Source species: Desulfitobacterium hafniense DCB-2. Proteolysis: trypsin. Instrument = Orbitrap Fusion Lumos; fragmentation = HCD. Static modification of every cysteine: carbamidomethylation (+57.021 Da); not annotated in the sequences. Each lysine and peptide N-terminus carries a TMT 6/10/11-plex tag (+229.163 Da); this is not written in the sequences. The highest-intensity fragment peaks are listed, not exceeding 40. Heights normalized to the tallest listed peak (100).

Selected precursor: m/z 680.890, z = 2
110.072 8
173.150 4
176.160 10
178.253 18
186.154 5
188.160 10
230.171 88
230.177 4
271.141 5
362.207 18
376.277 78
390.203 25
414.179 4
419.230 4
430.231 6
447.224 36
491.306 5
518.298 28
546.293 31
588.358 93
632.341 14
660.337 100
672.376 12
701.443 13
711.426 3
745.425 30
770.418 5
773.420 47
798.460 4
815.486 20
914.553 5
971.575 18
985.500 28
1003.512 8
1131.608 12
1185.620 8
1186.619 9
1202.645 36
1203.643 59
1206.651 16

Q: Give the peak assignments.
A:
| m/z | ion |
|---|---|
| 660.337 | b4 |
| 588.358 | y3 |
| 230.171 | tag ion |
| 376.277 | y1 |
| 773.420 | b5 |
| 447.224 | b2 |
| 546.293 | b3 |
| 745.425 | a5 |
| 985.500 | b7 |
| 518.298 | a3 |
| 390.203 | b1 |
| 815.486 | y5 |
| 362.207 | a1 |
| 971.575 | y7 |
| 632.341 | a4 |
| 701.443 | y4 |
| 672.376 | precursor-NH3++ |
| 914.553 | y6 |
| 491.306 | y2 |
| 271.141 | int. GVN |
| 798.460 | y5-NH3 |
| 419.230 | a2 |

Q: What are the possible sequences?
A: CGVNLPDK, probability 99%